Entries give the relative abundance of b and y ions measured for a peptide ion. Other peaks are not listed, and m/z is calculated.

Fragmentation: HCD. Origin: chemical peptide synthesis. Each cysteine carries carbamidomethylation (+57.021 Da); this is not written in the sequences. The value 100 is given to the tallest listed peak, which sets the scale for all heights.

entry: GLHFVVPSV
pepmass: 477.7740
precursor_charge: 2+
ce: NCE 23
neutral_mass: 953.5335
data:
  - [118.086, 15, "y1"]
  - [205.118, 6, "y2"]
  - [302.171, 72, "y3"]
  - [308.172, 5, "b3"]
  - [375.719, 19, "b7 2+"]
  - [401.239, 3, "y4"]
  - [419.235, 7, "b8 2+"]
  - [455.240, 8, "b4"]
  - [554.309, 30, "b5"]
  - [653.377, 100, "b6"]
  - [750.430, 2, "b7"]
  - [837.462, 15, "b8"]

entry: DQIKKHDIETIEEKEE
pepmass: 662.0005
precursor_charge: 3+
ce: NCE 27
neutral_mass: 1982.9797
data:
  - [148.060, 18, "y1"]
  - [244.093, 64, "b2"]
  - [277.103, 18, "y2"]
  - [405.198, 27, "y3"]
  - [433.230, 45, "b7 2+"]
  - [489.772, 64, "b8 2+"]
  - [534.241, 27, "y4"]
  - [554.293, 64, "b9 2+"]
  - [604.817, 55, "b10 2+"]
  - [661.359, 100, "b11 2+"]
  - [663.283, 45, "y5"]
  - [686.317, 9, "y11 2+"]
  - [725.880, 36, "b12 2+"]
  - [776.367, 27, "y6"]
  - [790.402, 64, "b13 2+"]
  - [814.412, 27, "y13 2+"]
  - [854.449, 36, "b14 2+"]
  - [870.954, 36, "y14 2+"]
  - [877.415, 45, "y7"]
  - [918.971, 9, "b15 2+"]
  - [1006.458, 27, "y8"]

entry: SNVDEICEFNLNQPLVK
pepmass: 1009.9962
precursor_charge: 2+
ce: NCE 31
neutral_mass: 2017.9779
data:
  - [147.113, 12, "y1"]
  - [202.082, 84, "b2"]
  - [246.181, 20, "y2"]
  - [301.151, 18, "b3"]
  - [359.265, 4, "y3"]
  - [416.178, 19, "b4"]
  - [456.318, 100, "y4"]
  - [545.220, 32, "b5"]
  - [584.377, 9, "y5"]
  - [658.304, 13, "b6"]
  - [698.420, 23, "y6"]
  - [811.504, 17, "y7"]
  - [925.547, 24, "y8"]
  - [1072.615, 24, "y9"]
  - [1201.658, 15, "y10"]
  - [1361.688, 42, "y11"]
  - [1474.772, 11, "y12"]

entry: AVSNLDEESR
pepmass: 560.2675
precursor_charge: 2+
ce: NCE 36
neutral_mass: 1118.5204
data:
  - [171.113, 26, "b2"]
  - [175.119, 8, "y1"]
  - [258.145, 5, "b3"]
  - [262.151, 22, "y2"]
  - [391.194, 12, "y3"]
  - [485.272, 1, "b5"]
  - [520.236, 39, "y4"]
  - [635.263, 53, "y5"]
  - [748.347, 29, "y6"]
  - [862.390, 24, "y7"]
  - [949.422, 100, "y8"]
  - [1048.491, 1, "y9"]

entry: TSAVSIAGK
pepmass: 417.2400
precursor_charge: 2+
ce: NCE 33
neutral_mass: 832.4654
data:
  - [147.113, 19, "y1"]
  - [189.087, 43, "b2"]
  - [204.134, 51, "y2"]
  - [260.124, 13, "b3"]
  - [275.171, 100, "y3"]
  - [287.682, 2, "y6 2+"]
  - [359.193, 2, "b4"]
  - [388.255, 27, "y4"]
  - [475.287, 92, "y5"]
  - [574.356, 56, "y6"]
  - [645.393, 65, "y7"]
  - [732.425, 27, "y8"]

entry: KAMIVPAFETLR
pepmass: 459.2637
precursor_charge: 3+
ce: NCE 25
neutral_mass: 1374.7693
data:
  - [175.119, 8, "y1"]
  - [200.139, 1, "b2"]
  - [272.170, 3, "b5 2+"]
  - [288.203, 5, "y2"]
  - [320.696, 14, "b6 2+"]
  - [331.180, 5, "b3"]
  - [333.184, 17, "y5 2+"]
  - [356.215, 1, "b7 2+"]
  - [389.251, 36, "y3"]
  - [417.229, 81, "y7 2+"]
  - [444.264, 51, "b4"]
  - [466.764, 3, "y8 2+"]
  - [518.293, 54, "y4"]
  - [543.332, 100, "b5"]
  - [624.344, 1, "y11 2+"]
  - [665.362, 72, "y5"]
  - [711.422, 44, "b7"]
  - [736.399, 31, "y6"]
  - [833.452, 45, "y7"]
  - [858.491, 6, "b8"]

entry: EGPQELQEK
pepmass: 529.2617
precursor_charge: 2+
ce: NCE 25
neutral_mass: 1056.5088
data:
  - [147.113, 13, "y1"]
  - [187.071, 2, "b2"]
  - [276.155, 23, "y2"]
  - [404.214, 28, "y3"]
  - [412.183, 2, "b4"]
  - [436.230, 100, "y7 2+"]
  - [464.740, 13, "y8 2+"]
  - [517.298, 58, "y4"]
  - [541.225, 2, "b5"]
  - [646.341, 54, "y5"]
  - [654.309, 2, "b6"]
  - [774.399, 9, "y6"]
  - [782.368, 2, "b7"]
  - [871.452, 6, "y7"]
  - [911.411, 1, "b8"]
  - [928.473, 2, "y8"]